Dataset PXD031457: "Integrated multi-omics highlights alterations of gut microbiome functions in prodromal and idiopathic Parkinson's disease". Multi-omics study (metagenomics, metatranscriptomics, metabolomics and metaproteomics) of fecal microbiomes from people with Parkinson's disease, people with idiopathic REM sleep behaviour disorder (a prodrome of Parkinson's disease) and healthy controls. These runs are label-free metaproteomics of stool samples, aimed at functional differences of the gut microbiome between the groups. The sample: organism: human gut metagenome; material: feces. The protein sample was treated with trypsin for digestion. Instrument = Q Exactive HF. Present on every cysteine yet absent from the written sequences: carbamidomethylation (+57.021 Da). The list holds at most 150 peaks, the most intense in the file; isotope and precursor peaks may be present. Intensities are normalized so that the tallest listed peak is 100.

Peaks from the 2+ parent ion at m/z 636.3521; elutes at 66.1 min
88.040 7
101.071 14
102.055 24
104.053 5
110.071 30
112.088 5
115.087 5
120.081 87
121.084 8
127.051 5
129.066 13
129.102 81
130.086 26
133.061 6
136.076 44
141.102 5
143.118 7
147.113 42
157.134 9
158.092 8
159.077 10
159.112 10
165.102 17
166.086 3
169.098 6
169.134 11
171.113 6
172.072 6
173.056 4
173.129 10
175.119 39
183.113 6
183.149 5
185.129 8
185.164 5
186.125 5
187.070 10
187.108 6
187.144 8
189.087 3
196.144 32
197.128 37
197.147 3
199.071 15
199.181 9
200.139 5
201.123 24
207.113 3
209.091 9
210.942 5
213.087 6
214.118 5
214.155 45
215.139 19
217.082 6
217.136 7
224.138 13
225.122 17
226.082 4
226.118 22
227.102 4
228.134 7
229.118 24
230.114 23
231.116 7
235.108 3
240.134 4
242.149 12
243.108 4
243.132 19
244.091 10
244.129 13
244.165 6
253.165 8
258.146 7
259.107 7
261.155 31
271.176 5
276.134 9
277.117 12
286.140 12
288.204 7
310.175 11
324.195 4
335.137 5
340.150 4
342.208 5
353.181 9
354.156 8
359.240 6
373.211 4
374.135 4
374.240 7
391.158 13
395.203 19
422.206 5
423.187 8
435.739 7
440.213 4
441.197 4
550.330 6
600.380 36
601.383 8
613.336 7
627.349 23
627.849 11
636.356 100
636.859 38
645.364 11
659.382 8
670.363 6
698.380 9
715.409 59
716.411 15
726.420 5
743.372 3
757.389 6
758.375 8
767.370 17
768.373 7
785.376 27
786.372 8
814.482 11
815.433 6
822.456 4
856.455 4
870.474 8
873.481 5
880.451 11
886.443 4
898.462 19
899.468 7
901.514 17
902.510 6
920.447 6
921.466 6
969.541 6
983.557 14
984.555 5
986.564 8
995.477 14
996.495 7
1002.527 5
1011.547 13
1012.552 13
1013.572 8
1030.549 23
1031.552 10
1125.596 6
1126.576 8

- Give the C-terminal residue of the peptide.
  Lysine, i.e. K.

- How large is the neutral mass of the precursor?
  By the relation M = (m/z − 1.00728) × 2, M is 1270.690 Da.

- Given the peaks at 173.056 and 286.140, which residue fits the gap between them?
  Peak-to-peak difference 113.084; matches leucine or isoleucine (L/I), residue mass 113.084.

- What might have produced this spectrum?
  GDILDRDILNK
Conf.: firm, 98%

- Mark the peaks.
  88.040 = immonium D; 112.088 = immonium R-NH3; 129.102 = y1-H2O; 130.086 = y1-NH3; 147.113 = y1; 173.056 = b2; 244.129 = y2-NH3; 258.146 = a3; 261.155 = y2; 286.140 = b3; 374.240 = y3; 550.330 = y9++; 627.349 = parent-H2O++; 627.849 = parent-H2O++ isotope; 636.356 = parent++; 636.859 = parent++ isotope; 757.389 = a7; 767.370 = b7-H2O; 768.373 = b7-H2O isotope; 785.376 = b7; 856.455 = y7-NH3; 870.474 = a8; 873.481 = y7; 880.451 = b8-H2O; 898.462 = b8; 899.468 = b8 isotope; 969.541 = y8-NH3; 983.557 = a9; 984.555 = a9 isotope; 986.564 = y8; 1011.547 = b9; 1012.552 = b9 isotope; 1125.596 = b10

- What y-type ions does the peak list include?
  y1, y2, y3, y7, y8 and y9.

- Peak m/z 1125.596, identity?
  The ion b10 accounts for m/z 1125.596: the first 10 residues (GDILDRDILN), charge 1+.

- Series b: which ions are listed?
  b2, b3, b7, b8, b9 and b10.